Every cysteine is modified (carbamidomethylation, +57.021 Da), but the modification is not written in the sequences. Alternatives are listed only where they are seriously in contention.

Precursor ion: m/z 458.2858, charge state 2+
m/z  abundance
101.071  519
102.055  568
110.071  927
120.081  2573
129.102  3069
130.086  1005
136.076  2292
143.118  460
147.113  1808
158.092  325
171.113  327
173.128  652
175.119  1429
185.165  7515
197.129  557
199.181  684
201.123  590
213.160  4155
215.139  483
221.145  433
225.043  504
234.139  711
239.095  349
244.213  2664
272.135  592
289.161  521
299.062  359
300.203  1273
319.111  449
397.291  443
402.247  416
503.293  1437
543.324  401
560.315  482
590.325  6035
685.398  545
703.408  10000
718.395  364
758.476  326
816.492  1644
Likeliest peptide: VLLSTLNR (0.99)
Modifications: none; Calculated monoisotopic mass: 914.5549 Da; Precursor error: +2.3 ppm; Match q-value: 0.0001; Taxon: Entamoeba histolytica
Peaks accounted for: y6 at 703.408 | a2 at 185.165 | y5 at 590.325 | b2 at 213.160 | y7 at 816.492 | y4 at 503.293 | y1 at 175.119 | int LS-CO at 173.128 | y2-NH3 at 272.135 | int LS at 201.123 | int TL-H2O at 197.129 | y6-H2O at 685.398 | y2 at 289.161 | int TL at 215.139 | y3 at 402.247 | y1-NH3 at 158.092

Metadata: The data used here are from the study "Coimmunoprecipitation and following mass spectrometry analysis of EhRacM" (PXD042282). The sample was obtained from Entamoeba histolytica HM-1:IMSS. The sample: strain: HM-1:IMSS; material: trophozoites; genotype: HA-EhRacM overexpression; treatment: DSP crosslinking; medium: BIS medium; extract: anti-HA co-immunoprecipitation eluate. enzyme=trypsin. The mass spectrometer used for acquisition was Orbitrap Fusion Lumos.